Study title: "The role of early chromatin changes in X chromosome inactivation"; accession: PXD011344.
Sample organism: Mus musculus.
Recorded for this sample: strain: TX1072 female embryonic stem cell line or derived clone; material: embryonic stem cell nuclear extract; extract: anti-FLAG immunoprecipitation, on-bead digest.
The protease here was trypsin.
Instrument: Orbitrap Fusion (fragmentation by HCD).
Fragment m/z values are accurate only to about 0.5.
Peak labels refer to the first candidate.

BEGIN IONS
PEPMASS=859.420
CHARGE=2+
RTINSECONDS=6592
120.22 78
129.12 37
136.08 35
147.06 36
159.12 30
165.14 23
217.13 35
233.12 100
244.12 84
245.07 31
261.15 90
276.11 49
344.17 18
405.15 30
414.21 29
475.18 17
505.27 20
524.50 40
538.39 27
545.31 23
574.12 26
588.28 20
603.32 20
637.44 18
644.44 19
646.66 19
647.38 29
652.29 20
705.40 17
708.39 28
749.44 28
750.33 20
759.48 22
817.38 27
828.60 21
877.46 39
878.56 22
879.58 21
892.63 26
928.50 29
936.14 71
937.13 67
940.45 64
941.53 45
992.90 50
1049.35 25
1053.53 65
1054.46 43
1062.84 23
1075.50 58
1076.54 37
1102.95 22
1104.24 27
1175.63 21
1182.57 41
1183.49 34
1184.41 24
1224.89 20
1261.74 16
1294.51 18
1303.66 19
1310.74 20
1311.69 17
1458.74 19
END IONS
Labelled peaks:
ion	m/z
y1+ +K	147.06
y2+ +P	244.12
y4+ +GL	414.21
y5+ +M	545.31
y6+ +Y	708.39
y8+ +CE	940.45
y9+ +L	1053.53
y10+ +E	1182.57
y11+ +Q	1310.74
b2+ +IF	261.15
y1-H2O+	129.12
b5-H2O+	647.38
a2+	233.12
F immonium	120.22
Y immonium	136.08
y8+ iso1	941.53
y9+ iso1	1054.46
y10+ iso1	1183.49
y11+ iso1	1311.69
Assignment: IFFQELCEYMGLPK
Reliability: 0.99
PTMs: none
Chemical formula: C81H120N16O21S2
Share of listed intensity explained: 42%
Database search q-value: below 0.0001
Neutral mass: 1716.825 Da
Order not shown by the fragments: I1-F2, C7-E8, G11-L12